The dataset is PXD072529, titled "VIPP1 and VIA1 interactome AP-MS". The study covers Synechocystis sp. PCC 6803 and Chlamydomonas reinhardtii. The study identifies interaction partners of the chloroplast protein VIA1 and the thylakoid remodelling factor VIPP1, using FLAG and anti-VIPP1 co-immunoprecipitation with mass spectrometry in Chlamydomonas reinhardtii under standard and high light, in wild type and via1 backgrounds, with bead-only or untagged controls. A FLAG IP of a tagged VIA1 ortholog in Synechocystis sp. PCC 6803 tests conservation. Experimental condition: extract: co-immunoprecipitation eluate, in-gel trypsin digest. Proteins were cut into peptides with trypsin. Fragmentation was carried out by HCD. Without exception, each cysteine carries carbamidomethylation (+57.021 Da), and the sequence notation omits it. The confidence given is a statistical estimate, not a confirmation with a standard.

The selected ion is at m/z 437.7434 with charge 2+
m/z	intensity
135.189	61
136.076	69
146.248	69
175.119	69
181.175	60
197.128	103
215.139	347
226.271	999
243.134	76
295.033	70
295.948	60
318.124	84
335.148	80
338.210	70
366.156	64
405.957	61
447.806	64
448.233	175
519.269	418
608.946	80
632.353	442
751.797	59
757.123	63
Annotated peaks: 175.119 (y1); 335.148 (y2); 448.233 (y3); 519.269 (y4); 632.353 (y5); 243.134 (b2); 318.124 (y2-NH3); 338.210 (b3-H2O); 215.139 (a2)
Best candidate: ELLAICR
Conf.: 99%
Modifications: only the fixed ones
Molecular formula: C37H67N11O11S
Calculated monoisotopic mass: 873.4742 Da
Matched intensity: 48%
Cleavages seen: 5 of 6
Taxon: Chlamydomonas reinhardtii
Neutral mass: 873.472 Da